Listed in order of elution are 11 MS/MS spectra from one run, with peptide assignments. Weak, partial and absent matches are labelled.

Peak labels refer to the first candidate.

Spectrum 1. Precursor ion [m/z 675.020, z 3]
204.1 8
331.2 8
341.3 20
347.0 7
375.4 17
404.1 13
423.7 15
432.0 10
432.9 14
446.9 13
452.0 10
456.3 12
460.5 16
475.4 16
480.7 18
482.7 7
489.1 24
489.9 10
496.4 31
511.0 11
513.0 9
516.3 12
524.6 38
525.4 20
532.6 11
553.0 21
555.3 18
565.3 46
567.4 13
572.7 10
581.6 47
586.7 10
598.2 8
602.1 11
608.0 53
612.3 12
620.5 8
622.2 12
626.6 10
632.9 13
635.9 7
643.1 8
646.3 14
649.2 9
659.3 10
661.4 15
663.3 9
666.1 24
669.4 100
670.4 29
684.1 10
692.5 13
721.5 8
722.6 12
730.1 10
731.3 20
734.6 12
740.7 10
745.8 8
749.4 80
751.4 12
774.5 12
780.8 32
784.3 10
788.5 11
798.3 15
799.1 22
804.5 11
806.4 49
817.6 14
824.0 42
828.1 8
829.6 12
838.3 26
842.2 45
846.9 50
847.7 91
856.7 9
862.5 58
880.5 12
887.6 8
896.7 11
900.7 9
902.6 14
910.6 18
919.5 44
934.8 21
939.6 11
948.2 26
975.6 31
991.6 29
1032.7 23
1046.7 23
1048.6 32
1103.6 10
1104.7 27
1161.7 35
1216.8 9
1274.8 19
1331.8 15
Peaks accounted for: no ion series assigned
Call: no peptide assigned

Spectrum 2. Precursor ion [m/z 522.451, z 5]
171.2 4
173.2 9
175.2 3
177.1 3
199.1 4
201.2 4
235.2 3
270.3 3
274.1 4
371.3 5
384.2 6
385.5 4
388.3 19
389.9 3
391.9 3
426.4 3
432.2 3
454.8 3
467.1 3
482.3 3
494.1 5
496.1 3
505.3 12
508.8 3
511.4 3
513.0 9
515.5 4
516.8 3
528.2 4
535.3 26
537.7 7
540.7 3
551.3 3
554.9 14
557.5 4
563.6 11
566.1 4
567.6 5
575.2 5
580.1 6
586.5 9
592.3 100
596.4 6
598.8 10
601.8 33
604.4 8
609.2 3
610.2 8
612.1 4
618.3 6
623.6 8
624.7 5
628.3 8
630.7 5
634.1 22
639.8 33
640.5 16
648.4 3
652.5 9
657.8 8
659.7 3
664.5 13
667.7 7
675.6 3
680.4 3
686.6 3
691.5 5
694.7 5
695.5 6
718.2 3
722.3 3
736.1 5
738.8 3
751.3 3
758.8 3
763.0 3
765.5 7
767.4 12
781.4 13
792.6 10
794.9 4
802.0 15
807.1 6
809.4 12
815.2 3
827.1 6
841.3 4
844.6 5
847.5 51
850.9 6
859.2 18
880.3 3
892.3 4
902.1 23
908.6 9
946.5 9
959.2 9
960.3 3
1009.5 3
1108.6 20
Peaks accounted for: 175.2 [y1] | 274.1 [y2] | 388.3 [y3] | 535.3 [y4] | 592.3 [y5] | 691.5 [y6] | 201.2 [b2] | 751.3 [b6] | 880.3 [b7] | 1009.5 [b8] | 505.3 [b8²⁺] | 1108.6 [b9] | 554.9 [b9²⁺] | 767.4 [b13²⁺] | 563.6 [b15³⁺] | 902.1 [b16²⁺] | 601.8 [b16³⁺] | 959.2 [b17²⁺] | 639.8 [b17³⁺] | 173.2 [a2]
Call: TVEM(+15.99)HHEEVPKAEPGDNVGFNVR with an M+1 precursor - 0.98

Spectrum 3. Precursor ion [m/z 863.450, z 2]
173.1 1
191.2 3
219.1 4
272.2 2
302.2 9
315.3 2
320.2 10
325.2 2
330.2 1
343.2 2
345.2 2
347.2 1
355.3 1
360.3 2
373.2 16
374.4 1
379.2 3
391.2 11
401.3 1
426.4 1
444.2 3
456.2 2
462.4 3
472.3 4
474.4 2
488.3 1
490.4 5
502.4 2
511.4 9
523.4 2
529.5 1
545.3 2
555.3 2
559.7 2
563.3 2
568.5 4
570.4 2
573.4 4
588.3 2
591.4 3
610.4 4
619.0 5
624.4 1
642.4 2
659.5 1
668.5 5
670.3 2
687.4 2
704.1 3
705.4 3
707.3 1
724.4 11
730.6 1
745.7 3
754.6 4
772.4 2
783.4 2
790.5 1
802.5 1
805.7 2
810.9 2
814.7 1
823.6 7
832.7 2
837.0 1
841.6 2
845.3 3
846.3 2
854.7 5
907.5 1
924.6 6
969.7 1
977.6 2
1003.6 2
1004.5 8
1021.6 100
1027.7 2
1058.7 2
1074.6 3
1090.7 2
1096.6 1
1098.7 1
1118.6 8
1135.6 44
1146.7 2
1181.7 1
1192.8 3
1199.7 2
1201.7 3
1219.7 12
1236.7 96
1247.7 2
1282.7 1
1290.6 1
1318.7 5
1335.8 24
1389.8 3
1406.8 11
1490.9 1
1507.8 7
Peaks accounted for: 610.4 [y4] | 724.4 [y5] | 823.6 [y6] | 924.6 [y7] | 1021.6 [y8] | 511.4 [y8²⁺] | 1135.6 [y9] | 568.5 [y9²⁺] | 1236.7 [y10] | 619.0 [y10²⁺] | 1335.8 [y11] | 668.5 [y11²⁺] | 1406.8 [y12] | 704.1 [y12²⁺] | 1507.8 [y13] | 754.6 [y13²⁺] | 219.1 [b2] | 320.2 [b3] | 391.2 [b4] | 490.4 [b5] | 591.4 [b6] | 705.4 [b7] | 343.2 [y2-NH3] | 1003.6 [y8-H2O] | 1004.5 [y8-NH3] | 1118.6 [y9-NH3] | 1219.7 [y10-NH3] | 1318.7 [y11-NH3] | 1389.8 [y12-NH3] | 302.2 [b3-H2O] | 373.2 [b4-H2O] | 472.3 [b5-H2O] | 573.4 [b6-H2O] | 687.4 [b7-H2O] | 191.2 [a2] | 462.4 [a5] | 374.4 [b4-H2O+i]
Call: AFTAVTNPTVNSYK(+57.02)R - 0.75

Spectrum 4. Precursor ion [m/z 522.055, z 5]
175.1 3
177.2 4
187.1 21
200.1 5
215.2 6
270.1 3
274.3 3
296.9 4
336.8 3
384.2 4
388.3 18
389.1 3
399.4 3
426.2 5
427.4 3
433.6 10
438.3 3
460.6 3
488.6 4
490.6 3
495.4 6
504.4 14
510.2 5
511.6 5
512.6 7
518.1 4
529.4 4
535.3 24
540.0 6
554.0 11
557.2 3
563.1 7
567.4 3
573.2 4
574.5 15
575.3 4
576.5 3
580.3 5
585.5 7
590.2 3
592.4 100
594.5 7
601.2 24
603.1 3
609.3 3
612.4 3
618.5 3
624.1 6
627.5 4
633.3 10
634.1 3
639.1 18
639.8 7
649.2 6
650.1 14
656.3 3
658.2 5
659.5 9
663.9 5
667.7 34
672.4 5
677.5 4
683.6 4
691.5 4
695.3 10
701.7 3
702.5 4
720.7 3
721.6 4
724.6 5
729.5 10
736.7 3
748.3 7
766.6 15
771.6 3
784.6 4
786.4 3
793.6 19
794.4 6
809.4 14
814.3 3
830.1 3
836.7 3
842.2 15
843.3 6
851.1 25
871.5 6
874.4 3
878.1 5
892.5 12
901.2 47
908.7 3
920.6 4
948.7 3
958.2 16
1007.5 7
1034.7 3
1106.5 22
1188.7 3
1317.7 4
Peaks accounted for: 175.1 [y1] | 274.3 [y2] | 388.3 [y3] | 535.3 [y4] | 592.4 [y5] | 691.5 [y6] | 215.2 [b2] | 612.4 [b5] | 504.4 [b8²⁺] | 1106.5 [b9] | 554.0 [b9²⁺] | 766.6 [b13²⁺] | 901.2 [b16²⁺] | 601.2 [b16³⁺] | 958.2 [b17²⁺] | 639.1 [b17³⁺] | 659.5 [y18-H2O³⁺] | 187.1 [a2] | 389.1 [y3+i]
Call: TIEMHHEEVPKAEPGDNVGFNVR with an M+1 precursor - 0.98

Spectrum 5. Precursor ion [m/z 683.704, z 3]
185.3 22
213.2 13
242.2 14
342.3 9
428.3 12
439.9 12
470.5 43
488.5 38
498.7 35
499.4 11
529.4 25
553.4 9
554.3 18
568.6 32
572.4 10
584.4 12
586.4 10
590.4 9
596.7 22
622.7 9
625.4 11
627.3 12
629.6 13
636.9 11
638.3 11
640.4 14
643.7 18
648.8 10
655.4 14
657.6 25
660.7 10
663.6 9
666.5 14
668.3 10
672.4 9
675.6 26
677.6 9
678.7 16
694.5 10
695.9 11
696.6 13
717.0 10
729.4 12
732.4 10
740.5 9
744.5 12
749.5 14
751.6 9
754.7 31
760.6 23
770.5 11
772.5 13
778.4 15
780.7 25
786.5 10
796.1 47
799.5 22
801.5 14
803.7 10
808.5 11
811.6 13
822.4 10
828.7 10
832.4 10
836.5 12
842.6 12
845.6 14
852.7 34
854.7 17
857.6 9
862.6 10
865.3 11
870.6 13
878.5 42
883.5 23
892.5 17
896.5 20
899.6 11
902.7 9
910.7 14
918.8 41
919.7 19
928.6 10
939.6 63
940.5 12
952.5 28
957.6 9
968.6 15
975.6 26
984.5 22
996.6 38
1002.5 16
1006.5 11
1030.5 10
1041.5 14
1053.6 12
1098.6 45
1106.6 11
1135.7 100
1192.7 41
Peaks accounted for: no ion series assigned
Call: not identified

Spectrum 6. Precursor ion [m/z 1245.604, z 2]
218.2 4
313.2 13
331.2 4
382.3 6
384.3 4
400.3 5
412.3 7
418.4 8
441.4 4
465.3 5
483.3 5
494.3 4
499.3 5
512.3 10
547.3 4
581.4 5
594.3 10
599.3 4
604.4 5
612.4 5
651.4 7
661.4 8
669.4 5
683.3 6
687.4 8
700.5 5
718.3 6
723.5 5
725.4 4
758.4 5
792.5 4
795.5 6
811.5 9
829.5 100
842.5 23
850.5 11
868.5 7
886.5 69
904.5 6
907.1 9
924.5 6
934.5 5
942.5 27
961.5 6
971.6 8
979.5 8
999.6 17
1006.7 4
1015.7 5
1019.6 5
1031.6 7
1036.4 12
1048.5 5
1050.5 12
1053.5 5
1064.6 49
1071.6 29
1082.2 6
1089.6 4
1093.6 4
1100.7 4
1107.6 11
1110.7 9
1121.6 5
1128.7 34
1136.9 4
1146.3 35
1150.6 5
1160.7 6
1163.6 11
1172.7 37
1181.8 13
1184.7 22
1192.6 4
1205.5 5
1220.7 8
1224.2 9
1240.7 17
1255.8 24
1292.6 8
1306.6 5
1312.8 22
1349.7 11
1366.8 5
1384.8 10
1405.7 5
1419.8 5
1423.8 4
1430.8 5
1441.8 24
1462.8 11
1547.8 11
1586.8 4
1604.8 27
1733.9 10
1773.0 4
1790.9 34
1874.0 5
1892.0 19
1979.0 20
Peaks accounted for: 218.2 [y2] | 331.2 [y3] | 418.4 [y4] | 547.3 [y5] | 661.4 [y6] | 829.5 [y8] | 942.5 [y9] | 1071.6 [y10] | 1184.7 [y11] | 1255.8 [y12] | 1441.8 [y13] | 1604.8 [y14] | 1733.9 [y15] | 1790.9 [y16] | 1892.0 [y17] | 1979.0 [y18] | 1146.3 [y22²⁺] | 1181.8 [y23²⁺] | 384.3 [b5] | 441.4 [b6] | 512.3 [b7] | 599.3 [b8] | 700.5 [b9] | 886.5 [b11] | 1306.6 [b14] | 1419.8 [b15] | 400.3 [y4-H2O] | 811.5 [y8-H2O] | 924.5 [y9-H2O] | 1053.5 [y10-H2O] | 1423.8 [y13-H2O] | 1586.8 [y14-H2O] | 1773.0 [y16-H2O] | 1874.0 [y17-H2O] | 1172.7 [y23-H2O²⁺] | 494.3 [b7-H2O] | 581.4 [b8-H2O] | 683.3 [b9-NH3] | 868.5 [b11-H2O] | 1031.6 [b12-H2O]
Call: GAAPSGASTGEYE(+57.02)AIELPANESIAK - 0.70

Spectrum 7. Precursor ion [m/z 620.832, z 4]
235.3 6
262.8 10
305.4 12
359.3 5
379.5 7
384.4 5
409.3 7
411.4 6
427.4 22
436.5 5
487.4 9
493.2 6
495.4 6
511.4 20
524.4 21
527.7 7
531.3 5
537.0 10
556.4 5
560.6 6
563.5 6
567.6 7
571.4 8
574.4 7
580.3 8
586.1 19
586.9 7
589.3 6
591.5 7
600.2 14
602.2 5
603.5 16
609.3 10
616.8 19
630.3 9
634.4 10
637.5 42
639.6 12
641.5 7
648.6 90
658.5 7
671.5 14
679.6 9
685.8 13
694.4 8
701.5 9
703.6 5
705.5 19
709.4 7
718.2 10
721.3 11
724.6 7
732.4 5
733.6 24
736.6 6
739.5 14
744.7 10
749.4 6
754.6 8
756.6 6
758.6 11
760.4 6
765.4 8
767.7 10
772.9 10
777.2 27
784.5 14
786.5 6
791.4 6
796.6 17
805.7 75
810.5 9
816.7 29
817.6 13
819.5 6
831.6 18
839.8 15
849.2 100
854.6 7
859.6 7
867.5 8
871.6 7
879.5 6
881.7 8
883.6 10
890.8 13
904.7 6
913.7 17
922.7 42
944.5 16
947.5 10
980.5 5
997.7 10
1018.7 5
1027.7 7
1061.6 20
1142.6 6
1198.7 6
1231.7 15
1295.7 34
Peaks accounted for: no ion series assigned
Call: not identified

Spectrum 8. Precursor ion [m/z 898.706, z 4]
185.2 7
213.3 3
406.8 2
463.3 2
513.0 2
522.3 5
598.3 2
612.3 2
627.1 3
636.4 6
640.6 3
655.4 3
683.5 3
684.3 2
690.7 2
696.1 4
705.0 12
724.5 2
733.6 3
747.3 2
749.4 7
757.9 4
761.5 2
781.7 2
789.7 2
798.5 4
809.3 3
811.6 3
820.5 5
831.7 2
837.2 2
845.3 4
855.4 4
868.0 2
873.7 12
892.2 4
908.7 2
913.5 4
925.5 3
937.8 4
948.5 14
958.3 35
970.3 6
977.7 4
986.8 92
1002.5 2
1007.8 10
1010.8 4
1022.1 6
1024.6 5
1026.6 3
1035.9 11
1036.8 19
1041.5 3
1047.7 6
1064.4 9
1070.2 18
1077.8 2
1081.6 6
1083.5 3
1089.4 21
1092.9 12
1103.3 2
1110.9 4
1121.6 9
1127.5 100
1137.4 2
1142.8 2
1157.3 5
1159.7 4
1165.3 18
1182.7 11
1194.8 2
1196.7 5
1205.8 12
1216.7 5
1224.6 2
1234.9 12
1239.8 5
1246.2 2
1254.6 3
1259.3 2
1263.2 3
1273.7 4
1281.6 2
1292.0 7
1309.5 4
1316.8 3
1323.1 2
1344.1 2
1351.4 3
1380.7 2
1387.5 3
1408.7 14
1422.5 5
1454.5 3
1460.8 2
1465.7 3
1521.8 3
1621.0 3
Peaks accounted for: 522.3 [y4] | 636.4 [y5] | 749.4 [y6] | 820.5 [y7] | 948.5 [y9] | 1047.7 [y10] | 1460.8 [y13] | 873.7 [y15²⁺] | 986.8 [y17²⁺] | 1035.9 [y18²⁺] | 1092.9 [y19²⁺] | 1157.3 [y20²⁺] | 1205.8 [y21²⁺] | 1454.5 [y26²⁺] | 1070.2 [y29³⁺] | 1089.4 [y30³⁺] | 1127.5 [y31³⁺] | 1165.3 [y32³⁺] | 213.3 [b2] | 1182.7 [b12] | 1408.7 [b14] | 705.0 [b14²⁺] | 1521.8 [b15] | 761.5 [b15²⁺] | 1621.0 [b16] | 1216.7 [b22²⁺] | 1351.4 [b25²⁺] | 1422.5 [b27²⁺] | 185.2 [a2] | 1380.7 [a14]
Call: VLDGSGRPIDDGPEIVPEERQD(+57.02)IVGAAINPYSR - 0.45; alternatively VLDGSGRPIDDGPEIVPEE(+57.02)RQDIVGAAINPYSR - 0.10; alternatively VLDGSGRPIDDGPEIVPE(+57.02)ERQDIVGAAINPYSR - 0.10
The fragments leave the site open.

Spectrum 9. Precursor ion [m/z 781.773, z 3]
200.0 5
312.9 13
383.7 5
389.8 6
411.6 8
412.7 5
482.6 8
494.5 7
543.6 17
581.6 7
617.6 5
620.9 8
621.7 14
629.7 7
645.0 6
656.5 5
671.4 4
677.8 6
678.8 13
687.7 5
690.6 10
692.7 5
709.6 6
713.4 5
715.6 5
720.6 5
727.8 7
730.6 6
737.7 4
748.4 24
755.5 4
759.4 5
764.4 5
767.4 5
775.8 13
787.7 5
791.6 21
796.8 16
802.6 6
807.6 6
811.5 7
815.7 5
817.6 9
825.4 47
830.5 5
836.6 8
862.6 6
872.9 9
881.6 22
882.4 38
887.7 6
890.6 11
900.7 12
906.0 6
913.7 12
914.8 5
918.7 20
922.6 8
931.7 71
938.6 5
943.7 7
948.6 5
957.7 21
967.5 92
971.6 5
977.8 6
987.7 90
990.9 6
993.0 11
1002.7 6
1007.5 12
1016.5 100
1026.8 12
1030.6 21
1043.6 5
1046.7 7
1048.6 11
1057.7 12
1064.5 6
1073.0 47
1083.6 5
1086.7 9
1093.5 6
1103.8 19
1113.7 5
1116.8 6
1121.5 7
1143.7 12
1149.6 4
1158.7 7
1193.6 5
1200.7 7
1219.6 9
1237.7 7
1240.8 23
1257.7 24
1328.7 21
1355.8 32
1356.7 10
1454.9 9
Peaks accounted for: 730.6 [y6] | 817.6 [y7] | 918.7 [y8] | 1046.7 [y9] | 1103.8 [y10] | 1240.8 [y11] | 1355.8 [y12] | 678.8 [y12²⁺] | 1454.9 [y13] | 796.8 [y14²⁺] | 825.4 [y15²⁺] | 881.6 [y16²⁺] | 1016.5 [y19²⁺] | 1073.0 [y20²⁺] | 987.7 [b10] | 494.5 [b10²⁺] | 977.8 [b19²⁺] | 1086.7 [y10-NH3] | 957.7 [y18-H2O²⁺] | 775.8 [precursor-H2O³⁺] | 1356.7 [y12+i]
Call: TPIVAVLGHVDHGKTSLLDTIR with an M+1 precursor - 0.90

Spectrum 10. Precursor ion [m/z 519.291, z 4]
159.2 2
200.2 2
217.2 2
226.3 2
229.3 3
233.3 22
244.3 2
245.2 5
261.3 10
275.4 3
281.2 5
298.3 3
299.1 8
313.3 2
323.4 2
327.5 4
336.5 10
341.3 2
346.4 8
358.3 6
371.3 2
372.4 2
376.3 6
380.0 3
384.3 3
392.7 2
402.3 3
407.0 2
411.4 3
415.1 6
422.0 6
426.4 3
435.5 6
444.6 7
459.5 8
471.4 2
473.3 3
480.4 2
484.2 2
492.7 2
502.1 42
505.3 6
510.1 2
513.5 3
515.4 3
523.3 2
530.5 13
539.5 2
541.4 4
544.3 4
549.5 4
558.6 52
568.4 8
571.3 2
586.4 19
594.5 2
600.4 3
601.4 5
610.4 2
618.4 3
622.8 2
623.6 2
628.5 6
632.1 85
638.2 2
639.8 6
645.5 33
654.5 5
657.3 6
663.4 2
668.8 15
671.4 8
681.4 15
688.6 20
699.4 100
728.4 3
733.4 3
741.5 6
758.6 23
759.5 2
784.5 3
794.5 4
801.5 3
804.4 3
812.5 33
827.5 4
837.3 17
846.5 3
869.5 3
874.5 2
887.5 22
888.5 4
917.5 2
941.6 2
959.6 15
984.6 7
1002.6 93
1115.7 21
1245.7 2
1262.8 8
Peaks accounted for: no ion series assigned
Call: unassigned

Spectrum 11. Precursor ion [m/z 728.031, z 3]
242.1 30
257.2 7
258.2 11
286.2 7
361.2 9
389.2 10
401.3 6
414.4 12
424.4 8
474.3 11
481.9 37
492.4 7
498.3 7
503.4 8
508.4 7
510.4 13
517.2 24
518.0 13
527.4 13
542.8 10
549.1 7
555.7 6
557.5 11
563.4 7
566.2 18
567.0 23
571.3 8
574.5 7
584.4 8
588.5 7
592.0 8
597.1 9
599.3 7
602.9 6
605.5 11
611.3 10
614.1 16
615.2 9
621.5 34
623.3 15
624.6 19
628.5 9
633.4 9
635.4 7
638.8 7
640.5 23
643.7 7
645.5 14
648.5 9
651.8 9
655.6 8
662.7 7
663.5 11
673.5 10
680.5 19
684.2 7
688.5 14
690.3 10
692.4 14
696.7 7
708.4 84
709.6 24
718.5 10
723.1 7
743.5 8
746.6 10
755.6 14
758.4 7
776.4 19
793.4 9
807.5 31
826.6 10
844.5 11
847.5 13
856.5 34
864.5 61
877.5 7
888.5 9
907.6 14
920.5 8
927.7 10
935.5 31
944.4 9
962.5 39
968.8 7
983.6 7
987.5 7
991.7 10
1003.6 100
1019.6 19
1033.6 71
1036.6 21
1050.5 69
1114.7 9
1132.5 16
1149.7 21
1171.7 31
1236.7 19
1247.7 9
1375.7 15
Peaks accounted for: 361.2 [y2] | 474.3 [y3] | 621.5 [y4] | 708.4 [y5] | 807.5 [y6] | 864.5 [y7] | 935.5 [y8] | 1050.5 [y9] | 1149.7 [y10] | 776.4 [b7] | 847.5 [b8] | 424.4 [b8²⁺] | 962.5 [b9] | 481.9 [b9²⁺] | 1033.6 [b10] | 517.2 [b10²⁺] | 1132.5 [b11] | 567.0 [b11²⁺] | 1247.7 [b12] | 624.6 [b12²⁺] | 1375.7 [b14] | 688.5 [b14²⁺] | 758.4 [b7-H2O] | 508.4 [b10-H2O²⁺] | 635.4 [a6] | 690.3 [y5-H2O or y19³⁺] | 709.6 [y5+i]
Call: LAHDEPLADAVDAGVSFIE(+57.02)R - 0.70

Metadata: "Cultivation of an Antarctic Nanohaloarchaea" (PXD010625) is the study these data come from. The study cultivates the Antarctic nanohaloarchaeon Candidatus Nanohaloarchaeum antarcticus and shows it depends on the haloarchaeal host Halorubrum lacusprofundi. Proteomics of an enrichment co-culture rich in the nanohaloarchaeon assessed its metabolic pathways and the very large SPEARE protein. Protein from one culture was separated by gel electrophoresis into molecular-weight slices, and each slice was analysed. Experimental condition: run type: fraction series; organism: Candidatus Nanohaloarchaeum antarcticus with Halorubrum lacusprofundi (enrichment co-culture); material: cells (whole cell protein extract); extract: SDS-PAGE gel slice, in-gel trypsin digest; fraction: gel slice 52-95 kDa. The protease here was trypsin. For these measurements the instrument was Orbitrap Fusion Lumos. Fragment tolerance: 0.5 m/z.